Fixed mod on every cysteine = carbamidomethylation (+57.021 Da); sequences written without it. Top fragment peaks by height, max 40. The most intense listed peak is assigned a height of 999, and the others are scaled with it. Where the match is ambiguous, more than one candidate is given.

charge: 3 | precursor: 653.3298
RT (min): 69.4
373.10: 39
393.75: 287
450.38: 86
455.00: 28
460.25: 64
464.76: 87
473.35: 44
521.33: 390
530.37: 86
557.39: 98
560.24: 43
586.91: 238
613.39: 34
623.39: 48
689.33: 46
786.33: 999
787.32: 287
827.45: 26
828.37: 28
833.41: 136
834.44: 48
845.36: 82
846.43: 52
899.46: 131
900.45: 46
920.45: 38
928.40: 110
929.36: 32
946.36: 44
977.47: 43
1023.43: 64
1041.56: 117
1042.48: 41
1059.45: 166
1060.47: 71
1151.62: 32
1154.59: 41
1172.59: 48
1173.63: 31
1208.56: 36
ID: IDDESATITIIPEQQER
ID confidence: 99%
Competing matches: n/a
Molecular formula: C82H136N22O33; Share of listed intensity explained: 83%; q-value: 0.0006; Protein match: P110 membrane protein (p110, Q600G1); Protein's organism: Mesomycoplasma hyopneumoniae
Peak annotations: y6 2+ = 393.75; y7 2+ = 450.38; b9-H2O 2+ = 464.76; b10-H2O 2+ = 521.33; b10 2+ = 530.37; y9 2+ = 557.39; b11 2+ = 586.91; y5 = 689.33; y6 = 786.33; y6 isotope = 787.32; b8-H2O = 827.45; b8 = 845.36; b8 isotope = 846.43; y7 = 899.46; y7 isotope = 900.45; b9-H2O = 928.40; b9-H2O isotope = 929.36; b9 = 946.36; b10-H2O = 1041.56; b10-H2O isotope = 1042.48; b10 = 1059.45; b10 isotope = 1060.47; b11-H2O = 1154.59; b11 = 1172.59; b11 isotope = 1173.63

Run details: The study covers Mesomycoplasma hyopneumoniae 232 and Mycoplasma feriruminatoris. Conditions of this sample: strain: 232; material: cells; medium: Hayflick medium without glucose with 0.5% sodium pyruvate; time: 48 h growth. The proteins were cleaved with trypsin. MS instrument: LTQ Orbitrap Velos | fragmentation: CID. Fragments were measured at unit resolution, so match them within 0.5 m/z.